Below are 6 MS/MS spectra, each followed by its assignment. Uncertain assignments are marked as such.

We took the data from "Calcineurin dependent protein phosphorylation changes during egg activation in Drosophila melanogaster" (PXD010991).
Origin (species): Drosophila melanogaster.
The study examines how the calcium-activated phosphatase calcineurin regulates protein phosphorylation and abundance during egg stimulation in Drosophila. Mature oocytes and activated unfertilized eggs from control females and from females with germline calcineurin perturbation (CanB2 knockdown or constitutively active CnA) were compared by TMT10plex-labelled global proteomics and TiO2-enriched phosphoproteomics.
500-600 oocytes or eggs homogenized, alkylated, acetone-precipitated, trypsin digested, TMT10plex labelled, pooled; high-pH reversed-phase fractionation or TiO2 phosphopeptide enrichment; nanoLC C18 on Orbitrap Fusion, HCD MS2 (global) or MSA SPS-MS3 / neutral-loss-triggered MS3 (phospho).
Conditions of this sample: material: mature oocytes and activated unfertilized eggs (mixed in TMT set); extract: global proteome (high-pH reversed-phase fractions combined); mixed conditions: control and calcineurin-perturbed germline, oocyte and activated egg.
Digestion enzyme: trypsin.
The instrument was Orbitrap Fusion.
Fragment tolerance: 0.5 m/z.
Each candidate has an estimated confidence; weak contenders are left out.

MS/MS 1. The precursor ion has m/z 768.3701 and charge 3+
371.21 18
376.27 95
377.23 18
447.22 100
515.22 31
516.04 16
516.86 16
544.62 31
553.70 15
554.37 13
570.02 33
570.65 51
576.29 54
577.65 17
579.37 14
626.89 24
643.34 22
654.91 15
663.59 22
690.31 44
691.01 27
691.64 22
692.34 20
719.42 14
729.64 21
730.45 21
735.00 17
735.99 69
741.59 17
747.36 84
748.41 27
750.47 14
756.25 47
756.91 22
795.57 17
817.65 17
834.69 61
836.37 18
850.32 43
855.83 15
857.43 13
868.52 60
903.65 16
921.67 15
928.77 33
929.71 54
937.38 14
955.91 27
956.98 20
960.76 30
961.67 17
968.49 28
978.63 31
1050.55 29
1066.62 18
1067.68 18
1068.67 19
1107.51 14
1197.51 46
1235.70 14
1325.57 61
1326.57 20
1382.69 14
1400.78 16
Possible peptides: {"[TMT6plex]-DTS[Phospho]PSASIEGAGSSGNEAK[TMT6plex]": "70%", "[TMT6plex]-DTSPS[Phospho]ASIEGAGSSGNEAK[TMT6plex]": "15%", "[TMT6plex]-DT[Phospho]SPSASIEGAGSSGNEAK[TMT6plex]": "10%"}
Same sequence; the site is what is uncertain.
Assigned peaks for the leading candidate:
371.21 18 ?
376.27 95 y1
377.23 18 y1 M+1
447.22 100 y2
515.22 31 b3-H3PO4
516.04 16 ?
516.86 16 ?
544.62 31 ?
553.70 15 y10++
554.37 13 ?
570.02 33 ?
570.65 51 ?
576.29 54 y3
577.65 17 ?
579.37 14 ?
626.89 24 ?
643.34 22 ?
654.91 15 ?
663.59 22 b11++
690.31 44 y4
691.01 27 ?
691.64 22 ?
692.34 20 ?
719.42 14 ?
729.64 21 ?
730.45 21 ?
735.00 17 ?
735.99 69 parent-H3PO4+++
741.59 17 ?
747.36 84 y5
748.41 27 y5 M+1
750.47 14 ?
756.25 47 ?
756.91 22 ?
795.57 17 ?
817.65 17 ?
834.69 61 y6
836.37 18 ?
850.32 43 b6-H2O
855.83 15 ?
857.43 13 b7-H3PO4
868.52 60 b6
903.65 16 ?
921.67 15 ?
928.77 33 b17++
929.71 54 y17++
937.38 14 b7-H2O
955.91 27 ?
956.98 20 ?
960.76 30 ?
961.67 17 ?
968.49 28 ?
978.63 31 y8
1050.55 29 b8-H2O
1066.62 18 ?
1067.68 18 ?
1068.67 19 ?
1107.51 14 ?
1197.51 46 b9
1235.70 14 y11
1325.57 61 b11
1326.57 20 b11 M+1
1382.69 14 b12
1400.78 16 ?

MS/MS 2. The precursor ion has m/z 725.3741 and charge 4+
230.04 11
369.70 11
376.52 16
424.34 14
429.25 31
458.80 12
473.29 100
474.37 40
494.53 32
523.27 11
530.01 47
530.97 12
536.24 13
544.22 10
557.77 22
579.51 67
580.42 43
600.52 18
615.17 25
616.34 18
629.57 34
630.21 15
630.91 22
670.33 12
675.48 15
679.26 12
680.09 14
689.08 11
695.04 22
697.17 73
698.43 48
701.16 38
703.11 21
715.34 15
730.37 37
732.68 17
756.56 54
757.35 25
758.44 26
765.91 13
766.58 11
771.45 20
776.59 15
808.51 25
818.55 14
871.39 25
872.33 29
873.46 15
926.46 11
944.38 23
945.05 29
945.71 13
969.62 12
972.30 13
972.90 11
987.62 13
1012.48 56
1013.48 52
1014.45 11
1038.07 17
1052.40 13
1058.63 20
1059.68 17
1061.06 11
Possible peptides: {"[TMT6plex]-SAAVAEGGDAVAETAK[TMT6plex]GEEGS[Phospho]PK[TMT6plex]": "99%"}
Backbone bonds with an ion: 11 of 22
Assigned peaks:
230.04 11 ?
369.70 11 ?
376.52 16 ?
424.34 14 ?
429.25 31 y6-H3PO4++
458.80 12 ?
473.29 100 y2
474.37 40 y2 M+1
494.53 32 ?
523.27 11 ?
530.01 47 ?
530.97 12 ?
536.24 13 ?
544.22 10 ?
557.77 22 ?
579.51 67 b11++
580.42 43 ?
600.52 18 ?
615.17 25 b12++
616.34 18 ?
629.57 34 b5
630.21 15 ?
630.91 22 ?
670.33 12 ?
675.48 15 ?
679.26 12 b13++ or y4-H2O
680.09 14 ?
689.08 11 ?
695.04 22 ?
697.17 73 y4
698.43 48 ?
701.16 38 parent-H3PO4++++
703.11 21 ?
715.34 15 ?
730.37 37 ?
732.68 17 ?
756.56 54 b15-H2O++
757.35 25 ?
758.44 26 b6
765.91 13 ?
766.58 11 ?
771.45 20 y10++
776.59 15 ?
808.51 25 ?
818.55 14 ?
871.39 25 y12++
872.33 29 ?
873.46 15 ?
926.46 11 ?
944.38 23 b16++
945.05 29 ?
945.71 13 ?
969.62 12 ?
972.30 13 ?
972.90 11 b17++
987.62 13 b9
1012.48 56 y7
1013.48 52 ?
1014.45 11 ?
1038.07 17 ?
1052.40 13 ?
1058.63 20 b10
1059.68 17 b10 M+1
1061.06 11 ?

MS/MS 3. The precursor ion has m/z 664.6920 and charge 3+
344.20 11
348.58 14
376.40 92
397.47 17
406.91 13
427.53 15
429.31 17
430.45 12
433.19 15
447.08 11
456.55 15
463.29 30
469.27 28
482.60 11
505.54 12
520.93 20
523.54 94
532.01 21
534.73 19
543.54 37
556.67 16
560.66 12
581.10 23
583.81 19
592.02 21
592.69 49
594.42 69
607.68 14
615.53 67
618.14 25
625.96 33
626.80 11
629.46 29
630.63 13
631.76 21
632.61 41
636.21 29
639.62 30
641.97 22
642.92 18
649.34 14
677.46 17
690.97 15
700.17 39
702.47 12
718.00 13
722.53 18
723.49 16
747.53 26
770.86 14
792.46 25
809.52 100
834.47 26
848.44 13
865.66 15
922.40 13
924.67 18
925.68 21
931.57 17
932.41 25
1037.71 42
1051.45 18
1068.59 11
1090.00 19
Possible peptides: {"[TMT6plex]-RTSTT[Phospho]VLDSQAFK[TMT6plex]": "45%", "[TMT6plex]-RTST[Phospho]TVLDSQAFK[TMT6plex]": "20%", "[TMT6plex]-RTS[Phospho]TTVLDSQAFK[TMT6plex]": "20%", "[TMT6plex]-RT[Phospho]STTVLDSQAFK[TMT6plex]": "15%"}
Same sequence; the site is what is uncertain.
Assigned peaks for the leading candidate:
344.20 11 ?
348.58 14 ?
376.40 92 y1
397.47 17 ?
406.91 13 ?
427.53 15 ?
429.31 17 ?
430.45 12 ?
433.19 15 ?
447.08 11 ?
456.55 15 ?
463.29 30 ?
469.27 28 ?
482.60 11 ?
505.54 12 ?
520.93 20 ?
523.54 94 y2
532.01 21 ?
534.73 19 ?
543.54 37 b8-H3PO4++
556.67 16 ?
560.66 12 ?
581.10 23 ?
583.81 19 ?
592.02 21 ?
592.69 49 b8++
594.42 69 y3
607.68 14 ?
615.53 67 ?
618.14 25 ?
625.96 33 ?
626.80 11 ?
629.46 29 ?
630.63 13 ?
631.76 21 ?
632.61 41 ?
636.21 29 b9++
639.62 30 ?
641.97 22 ?
642.92 18 ?
649.34 14 ?
677.46 17 ?
690.97 15 ?
700.17 39 b10++
702.47 12 ?
718.00 13 ?
722.53 18 y4
723.49 16 ?
747.53 26 ?
770.86 14 ?
792.46 25 ?
809.52 100 y5
834.47 26 ?
848.44 13 ?
865.66 15 ?
922.40 13 ?
924.67 18 y6
925.68 21 ?
931.57 17 ?
932.41 25 ?
1037.71 42 y7
1051.45 18 ?
1068.59 11 b7
1090.00 19 ?

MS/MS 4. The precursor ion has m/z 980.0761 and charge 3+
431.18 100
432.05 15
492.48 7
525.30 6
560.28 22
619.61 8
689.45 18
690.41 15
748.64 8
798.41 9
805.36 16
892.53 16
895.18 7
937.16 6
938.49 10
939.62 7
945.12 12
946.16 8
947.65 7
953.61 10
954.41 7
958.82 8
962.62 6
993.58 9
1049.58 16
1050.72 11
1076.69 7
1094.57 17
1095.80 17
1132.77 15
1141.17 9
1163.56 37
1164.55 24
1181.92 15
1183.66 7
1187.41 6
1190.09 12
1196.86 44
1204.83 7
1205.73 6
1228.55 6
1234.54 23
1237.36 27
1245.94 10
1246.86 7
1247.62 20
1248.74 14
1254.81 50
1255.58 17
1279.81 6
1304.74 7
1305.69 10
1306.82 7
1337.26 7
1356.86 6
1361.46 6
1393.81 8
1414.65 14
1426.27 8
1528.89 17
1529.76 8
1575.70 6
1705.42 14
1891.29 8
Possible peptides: {"[TMT6plex]-SSSQADSTTSPS[Phospho]TSAGQNM[Oxidation]DLEPSNN": "35%", "[TMT6plex]-SSSQADSTTSPSTS[Phospho]AGQNM[Oxidation]DLEPSNN": "30%", "[TMT6plex]-SSSQADSTTSPST[Phospho]SAGQNM[Oxidation]DLEPSNN": "15%"}
Same sequence; the site is what is uncertain.
Assigned peaks for the leading candidate:
431.18 100 y4
432.05 15 y4 M+1
492.48 7 ?
525.30 6 ?
560.28 22 y5
619.61 8 b4
689.45 18 ?
690.41 15 ?
748.64 8 ?
798.41 9 ?
805.36 16 b6
892.53 16 b7
895.18 7 ?
937.16 6 ?
938.49 10 ?
939.62 7 ?
945.12 12 ?
946.16 8 ?
947.65 7 parent-H3PO4+++
953.61 10 b18-H3PO4++
954.41 7 ?
958.82 8 ?
962.62 6 ?
993.58 9 b8
1049.58 16 y9
1050.72 11 y9 M+1
1076.69 7 ?
1094.57 17 b9
1095.80 17 ?
1132.77 15 ?
1141.17 9 b21-H3PO4++
1163.56 37 b10-H2O
1164.55 24 b10-H2O M+1
1181.92 15 ?
1183.66 7 ?
1187.41 6 ?
1190.09 12 b21++
1196.86 44 ?
1204.83 7 ?
1205.73 6 ?
1228.55 6 ?
1234.54 23 y11
1237.36 27 ?
1245.94 10 ?
1246.86 7 ?
1247.62 20 ?
1248.74 14 ?
1254.81 50 b22++
1255.58 17 ?
1279.81 6 ?
1304.74 7 ?
1305.69 10 y12
1306.82 7 y12 M+1
1337.26 7 ?
1356.86 6 ?
1361.46 6 ?
1393.81 8 ?
1414.65 14 ?
1426.27 8 ?
1528.89 17 ?
1529.76 8 ?
1575.70 6 ?
1705.42 14 ?
1891.29 8 ?

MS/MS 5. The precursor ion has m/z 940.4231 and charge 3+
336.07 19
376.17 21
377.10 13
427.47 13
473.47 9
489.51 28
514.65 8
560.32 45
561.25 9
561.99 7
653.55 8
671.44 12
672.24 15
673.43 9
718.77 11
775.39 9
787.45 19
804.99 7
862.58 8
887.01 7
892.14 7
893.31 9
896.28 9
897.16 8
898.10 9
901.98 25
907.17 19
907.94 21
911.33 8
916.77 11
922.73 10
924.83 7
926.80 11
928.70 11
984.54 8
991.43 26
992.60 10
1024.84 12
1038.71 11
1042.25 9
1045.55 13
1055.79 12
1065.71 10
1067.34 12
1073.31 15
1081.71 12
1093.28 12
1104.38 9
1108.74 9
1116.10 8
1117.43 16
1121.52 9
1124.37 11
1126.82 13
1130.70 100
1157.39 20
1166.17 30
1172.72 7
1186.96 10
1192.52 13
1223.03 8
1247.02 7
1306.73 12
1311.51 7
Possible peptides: {"[TMT6plex]-SNMEDNASNNS[Phospho]DGEEENLALK[TMT6plex]": "90%", "[TMT6plex]-SNMEDNAS[Phospho]NNSDGEEENLALK[TMT6plex]": "5%"}
Same sequence; the site is what is uncertain.
Backbone bonds with an ion: 8 of 20
Assigned peaks for the leading candidate:
336.07 19 ?
376.17 21 y1
377.10 13 ?
427.47 13 ?
473.47 9 ?
489.51 28 ?
514.65 8 ?
560.32 45 y3
561.25 9 y3 M+1
561.99 7 ?
653.55 8 ?
671.44 12 ?
672.24 15 ?
673.43 9 y4
718.77 11 ?
775.39 9 ?
787.45 19 y5
804.99 7 ?
862.58 8 ?
887.01 7 ?
892.14 7 ?
893.31 9 ?
896.28 9 ?
897.16 8 ?
898.10 9 ?
901.98 25 ?
907.17 19 ?
907.94 21 parent-H3PO4+++
911.33 8 ?
916.77 11 ?
922.73 10 ?
924.83 7 ?
926.80 11 ?
928.70 11 ?
984.54 8 ?
991.43 26 b7
992.60 10 b7 M+1
1024.84 12 b17-H3PO4++
1038.71 11 ?
1042.25 9 ?
1045.55 13 y7
1055.79 12 ?
1065.71 10 ?
1067.34 12 ?
1073.31 15 ?
1081.71 12 b18-H3PO4++
1093.28 12 ?
1104.38 9 ?
1108.74 9 ?
1116.10 8 ?
1117.43 16 ?
1121.52 9 ?
1124.37 11 ?
1126.82 13 ?
1130.70 100 b18++
1157.39 20 ?
1166.17 30 b19++
1172.72 7 ?
1186.96 10 ?
1192.52 13 b9
1223.03 8 ?
1247.02 7 ?
1306.73 12 ?
1311.51 7 ?

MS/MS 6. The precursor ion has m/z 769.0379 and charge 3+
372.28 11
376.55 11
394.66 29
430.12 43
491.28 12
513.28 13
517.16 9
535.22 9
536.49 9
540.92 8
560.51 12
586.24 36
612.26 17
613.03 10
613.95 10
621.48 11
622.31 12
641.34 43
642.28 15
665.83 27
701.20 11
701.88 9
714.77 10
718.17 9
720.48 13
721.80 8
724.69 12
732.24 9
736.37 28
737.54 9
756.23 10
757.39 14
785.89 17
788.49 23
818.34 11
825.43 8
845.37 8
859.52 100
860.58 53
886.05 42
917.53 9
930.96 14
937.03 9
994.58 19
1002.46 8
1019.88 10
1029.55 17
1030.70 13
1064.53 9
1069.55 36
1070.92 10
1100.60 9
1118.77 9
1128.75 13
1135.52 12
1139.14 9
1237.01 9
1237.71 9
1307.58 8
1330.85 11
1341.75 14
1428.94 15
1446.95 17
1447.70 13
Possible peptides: {"[TMT6plex]-ALVQFAPITANDVNSS[Phospho]FDS": "65%", "[TMT6plex]-ALVQFAPITANDVNSSFDS[Phospho]": "25%", "[TMT6plex]-ALVQFAPITANDVNS[Phospho]SFDS": "5%"}
Same sequence; the site is what is uncertain.
Assigned peaks for the leading candidate:
372.28 11 ?
376.55 11 ?
394.66 29 ?
430.12 43 ?
491.28 12 ?
513.28 13 b3
517.16 9 y4-H2O
535.22 9 y4
536.49 9 ?
540.92 8 ?
560.51 12 ?
586.24 36 b9++
612.26 17 ?
613.03 10 ?
613.95 10 ?
621.48 11 b10++
622.31 12 y5
641.34 43 b4
642.28 15 b4 M+1
665.83 27 ?
701.20 11 ?
701.88 9 ?
714.77 10 ?
718.17 9 y6-H2O
720.48 13 ?
721.80 8 ?
724.69 12 ?
732.24 9 ?
736.37 28 ?
737.54 9 ?
756.23 10 ?
757.39 14 ?
785.89 17 ?
788.49 23 b5
818.34 11 y7-NH3
825.43 8 ?
845.37 8 ?
859.52 100 b6
860.58 53 b6 M+1
886.05 42 b15++
917.53 9 ?
930.96 14 ?
937.03 9 ?
994.58 19 ?
1002.46 8 ?
1019.88 10 ?
1029.55 17 ?
1030.70 13 ?
1064.53 9 y9
1069.55 36 b8
1070.92 10 ?
1100.60 9 b18++
1118.77 9 ?
1128.75 13 ?
1135.52 12 y10
1139.14 9 ?
1237.01 9 ?
1237.71 9 ?
1307.58 8 ?
1330.85 11 ?
1341.75 14 ?
1428.94 15 ?
1446.95 17 ?
1447.70 13 ?